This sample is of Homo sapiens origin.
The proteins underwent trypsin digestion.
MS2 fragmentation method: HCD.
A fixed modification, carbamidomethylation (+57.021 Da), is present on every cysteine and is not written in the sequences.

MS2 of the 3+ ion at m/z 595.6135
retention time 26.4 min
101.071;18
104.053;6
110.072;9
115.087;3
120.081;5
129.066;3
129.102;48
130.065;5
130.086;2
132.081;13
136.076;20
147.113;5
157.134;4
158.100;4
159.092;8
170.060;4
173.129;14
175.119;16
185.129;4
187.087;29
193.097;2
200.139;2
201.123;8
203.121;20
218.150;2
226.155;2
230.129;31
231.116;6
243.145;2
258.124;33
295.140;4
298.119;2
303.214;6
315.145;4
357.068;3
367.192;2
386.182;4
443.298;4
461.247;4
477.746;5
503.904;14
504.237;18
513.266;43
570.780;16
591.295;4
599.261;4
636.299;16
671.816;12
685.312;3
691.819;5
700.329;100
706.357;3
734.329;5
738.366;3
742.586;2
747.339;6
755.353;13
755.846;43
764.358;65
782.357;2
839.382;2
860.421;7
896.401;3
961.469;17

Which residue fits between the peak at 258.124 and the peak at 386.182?
The residue mass of glutamine (Q) is 128.059, which matches the gap of 128.058.

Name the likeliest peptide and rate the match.
1) AWQGAMDAGAASREHAR (0.99)

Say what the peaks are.
101.071 (imm(Q)) | 104.053 (imm(M)) | 110.072 (imm(H)) | 129.066 (internal GA) | 159.092 (imm(W)) | 175.119 (y1) | 230.129 (a2) | 258.124 (b2) | 315.145 (internal WQ) | 386.182 (b3) | 477.746 (y9++) | 513.266 (y10++) | 570.780 (y11++) | 636.299 (y12++) | 671.816 (y13++) | 691.819 (y14-NH3++) | 700.329 (y14++) | 738.366 (y6-NH3) | 755.353 (y15-H2O++) | 755.846 (y15-NH3++) | 764.358 (y15++)

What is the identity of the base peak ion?
The signal at m/z 700.329 is annotated y14++: the last 14 residues (GAMDAGAASREHAR), charge 2+.

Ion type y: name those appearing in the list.
y1, y9, y10, y11, y12, y13, y14 and y15.